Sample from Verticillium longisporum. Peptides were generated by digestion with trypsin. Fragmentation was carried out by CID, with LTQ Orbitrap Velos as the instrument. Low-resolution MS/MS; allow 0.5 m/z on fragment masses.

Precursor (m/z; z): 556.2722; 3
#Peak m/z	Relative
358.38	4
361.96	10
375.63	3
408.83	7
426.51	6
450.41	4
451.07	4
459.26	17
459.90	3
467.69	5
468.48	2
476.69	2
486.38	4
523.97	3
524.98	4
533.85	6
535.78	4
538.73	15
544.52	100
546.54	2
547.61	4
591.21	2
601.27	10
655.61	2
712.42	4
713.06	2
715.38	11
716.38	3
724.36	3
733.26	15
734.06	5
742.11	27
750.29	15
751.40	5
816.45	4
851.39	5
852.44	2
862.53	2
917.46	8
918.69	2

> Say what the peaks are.
486.38 is y4, 601.27 is y5, 715.38 is y6, 816.45 is y7, 917.46 is y8, 459.26 is y8++, 544.52 is y10++, 742.11 is y13++, 750.29 is b7, 851.39 is b8, 533.85 is b10++, 712.42 is b13++, 733.26 is y13-H2O++ or y13-NH3++, 716.38 is y6 iso1, 751.40 is b7 iso1, 852.44 is b8 iso1

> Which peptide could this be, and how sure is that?
ALEEHAVTTNDQNPK (very strong, 99%)

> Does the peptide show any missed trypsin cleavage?
No site was missed.

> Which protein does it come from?
Glutamate carboxypeptidase like protein (HYQ45_012223, A0A8I3AN01), residues 625 to 639; number of other genes with the same peptide: 1.

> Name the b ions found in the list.
b7, b8, b10 and b13.